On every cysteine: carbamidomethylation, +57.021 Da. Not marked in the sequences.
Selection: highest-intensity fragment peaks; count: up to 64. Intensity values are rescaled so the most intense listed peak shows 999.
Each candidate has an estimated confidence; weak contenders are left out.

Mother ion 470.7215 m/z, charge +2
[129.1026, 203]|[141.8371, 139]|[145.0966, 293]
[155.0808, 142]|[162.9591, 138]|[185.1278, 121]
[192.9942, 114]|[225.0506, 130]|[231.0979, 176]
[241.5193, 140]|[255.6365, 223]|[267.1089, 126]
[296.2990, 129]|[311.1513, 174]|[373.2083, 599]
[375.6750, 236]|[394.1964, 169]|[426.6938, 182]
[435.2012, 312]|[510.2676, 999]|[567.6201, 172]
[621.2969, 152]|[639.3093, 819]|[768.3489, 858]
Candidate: ATEEHSTR[+10.0083] (prob. 99%)
PTMs: a heavy SILAC label on R8
Chemical formula: C30[13C]6H59N9[15N]4O16
Theoretical neutral mass: 939.4285 Da
Cleavages seen: 6 of 7
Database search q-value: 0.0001
Measured neutral mass: 939.428 Da
Stretches of unproven order: S6-T7
Marked peaks:
a2	145.0966
b2-18	155.0808
y1	185.1278
internal TE	231.0979
y4^2	255.6365
internal EH	267.1089
y5-18^2	311.1513
y3	373.2083
y6-18^2	375.6750
y7-17^2	426.6938
y7^2	435.2012
y4	510.2676
y5-18	621.2969
y5	639.3093
y6	768.3489

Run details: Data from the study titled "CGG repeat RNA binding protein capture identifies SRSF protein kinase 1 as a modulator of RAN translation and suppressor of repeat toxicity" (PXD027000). Origin (species): Homo sapiens. The protein sample was treated with trypsin for digestion. Fragment spectra were generated by HCD and measured on Orbitrap Fusion.